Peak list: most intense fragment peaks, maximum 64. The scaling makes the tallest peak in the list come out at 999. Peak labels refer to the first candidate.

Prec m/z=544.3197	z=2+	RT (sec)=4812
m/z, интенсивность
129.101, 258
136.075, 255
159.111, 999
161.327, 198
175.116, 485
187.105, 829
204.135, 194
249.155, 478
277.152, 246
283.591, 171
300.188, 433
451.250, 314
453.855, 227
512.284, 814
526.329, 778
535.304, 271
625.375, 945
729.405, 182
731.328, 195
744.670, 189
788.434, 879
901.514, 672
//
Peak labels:
136.075	imm(Y)
159.111	a2
175.116	y1
187.105	b2
249.155	internal LY-CO
277.152	internal LY
300.188	b3
512.284	y4
535.304	parent-H2O++
625.375	y5
788.434	y6
901.514	y7
Assignment: SVLYISLHR
Certainty: 90%
Other contenders: n/a
PTMs: none | Chemical formula: C50H82N14O13 | Calculated mass: 1086.6186 Da | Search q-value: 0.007

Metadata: The sample: organism: Nicotiana benthamiana. Proteins were subjected to digestion with trypsin. MS instrument: Orbitrap Exploris 480 | fragmentation: HCD.